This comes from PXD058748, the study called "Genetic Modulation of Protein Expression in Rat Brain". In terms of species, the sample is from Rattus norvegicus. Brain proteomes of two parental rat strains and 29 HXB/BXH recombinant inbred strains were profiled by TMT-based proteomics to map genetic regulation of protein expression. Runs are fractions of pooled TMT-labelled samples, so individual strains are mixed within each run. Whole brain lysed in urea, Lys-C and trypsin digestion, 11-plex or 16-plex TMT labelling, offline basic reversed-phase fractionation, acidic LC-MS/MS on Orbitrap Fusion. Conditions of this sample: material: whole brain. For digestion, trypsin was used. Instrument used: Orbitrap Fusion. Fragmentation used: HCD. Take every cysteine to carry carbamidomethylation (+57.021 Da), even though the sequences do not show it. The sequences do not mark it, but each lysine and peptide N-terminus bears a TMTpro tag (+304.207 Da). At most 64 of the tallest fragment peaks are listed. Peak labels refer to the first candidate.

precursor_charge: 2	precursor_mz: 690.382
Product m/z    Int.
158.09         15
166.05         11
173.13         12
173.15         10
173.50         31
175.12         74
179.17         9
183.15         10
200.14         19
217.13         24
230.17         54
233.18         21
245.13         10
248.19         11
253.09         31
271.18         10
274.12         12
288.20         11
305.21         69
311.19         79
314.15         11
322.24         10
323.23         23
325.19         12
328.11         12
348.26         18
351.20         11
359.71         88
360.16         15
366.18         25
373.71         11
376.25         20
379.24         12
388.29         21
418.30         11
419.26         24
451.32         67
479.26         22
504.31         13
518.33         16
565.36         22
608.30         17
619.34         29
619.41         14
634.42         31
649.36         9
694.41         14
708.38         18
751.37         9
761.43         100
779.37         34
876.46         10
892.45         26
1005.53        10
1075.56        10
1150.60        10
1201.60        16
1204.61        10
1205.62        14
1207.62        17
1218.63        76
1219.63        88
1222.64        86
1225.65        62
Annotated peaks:
  158.09 y1-NH3
  175.12 y1
  271.18 y2-NH3
  288.20 y2
  305.21 cleaved tag
  348.26 a1
  376.25 b1
  504.31 b2
  619.34 b3
  751.37 a4
  761.43 y6
  779.37 b4
  876.46 y7
  892.45 b5
  1005.53 b6
Rank 1: AQDCILSLR - 99%
Modifications: only the fixed ones | Share of listed intensity explained: 26% | Protein match: SH2 domain-containing adapter protein D (Shd, A0A8I6ACG0) | Protein positions: 256-264 | Protein's organism: Rattus norvegicus | Measured neutral mass: 1378.749 Da